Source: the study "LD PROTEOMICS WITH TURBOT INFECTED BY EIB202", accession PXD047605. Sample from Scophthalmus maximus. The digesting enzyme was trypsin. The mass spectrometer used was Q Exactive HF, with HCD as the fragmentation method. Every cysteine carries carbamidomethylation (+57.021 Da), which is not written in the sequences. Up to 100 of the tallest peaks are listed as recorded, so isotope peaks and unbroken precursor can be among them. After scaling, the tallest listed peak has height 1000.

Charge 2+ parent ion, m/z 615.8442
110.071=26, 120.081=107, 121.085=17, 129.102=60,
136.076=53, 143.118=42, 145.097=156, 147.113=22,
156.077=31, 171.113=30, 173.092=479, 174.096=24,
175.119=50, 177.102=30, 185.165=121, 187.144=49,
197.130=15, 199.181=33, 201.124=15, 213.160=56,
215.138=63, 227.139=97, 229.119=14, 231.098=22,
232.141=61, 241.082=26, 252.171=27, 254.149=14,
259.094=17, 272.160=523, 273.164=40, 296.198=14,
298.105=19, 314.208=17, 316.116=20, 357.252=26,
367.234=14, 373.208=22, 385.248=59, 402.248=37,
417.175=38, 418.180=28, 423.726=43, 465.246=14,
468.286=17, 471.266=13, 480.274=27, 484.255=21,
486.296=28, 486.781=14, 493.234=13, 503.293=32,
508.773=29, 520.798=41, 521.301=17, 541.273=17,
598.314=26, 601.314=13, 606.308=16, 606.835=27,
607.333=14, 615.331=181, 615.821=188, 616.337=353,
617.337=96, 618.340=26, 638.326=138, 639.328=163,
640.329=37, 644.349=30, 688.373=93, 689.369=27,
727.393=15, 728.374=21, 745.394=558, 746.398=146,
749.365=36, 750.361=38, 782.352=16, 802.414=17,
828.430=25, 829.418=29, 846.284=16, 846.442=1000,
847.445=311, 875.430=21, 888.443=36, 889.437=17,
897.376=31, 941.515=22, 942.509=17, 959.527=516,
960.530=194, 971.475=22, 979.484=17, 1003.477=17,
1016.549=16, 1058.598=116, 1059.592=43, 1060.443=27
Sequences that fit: {"TAVITGANTGIGR": "firm, 99%"}
Formula: C51H91N17O18
Explained intensity: 67%
Measured neutral mass: 1229.674 Da
Order taken from the database: T1-A2, A7-N8, G10-I11
Peak annotations:
int AV-CO 143.118
a2 145.097
int AV 171.113
b2 173.092
b2 isotope 174.096
y1 175.119
int VI-CO 185.165
int IT-CO 187.144
int IT-H2O 197.130
int VI 213.160
int IT 215.138
y2 232.141
b3-H2O 254.149
b3 272.160
b3 isotope 273.164
int VIT-H2O 296.198
int VIT 314.208
a4 357.252
b4-H2O 367.234
b4 385.248
y4 402.248
y9++ 423.726
b5-H2O 468.286
y10-H2O++ 471.266
b5 486.296
y5 503.293
y11-H2O++ 520.798
y11-H2O++ isotope 521.301
precursor-H2O++ 606.835
precursor-H2O++ isotope 607.333
y7 688.373
y8-NH3 728.374
y8 745.394
y8 isotope 746.398
y9-H2O 828.430
y9-NH3 829.418
y9 846.442
y9 isotope 847.445
y10-H2O 941.515
y10 959.527
y10 isotope 960.530
y11 1058.598
y11 isotope 1059.592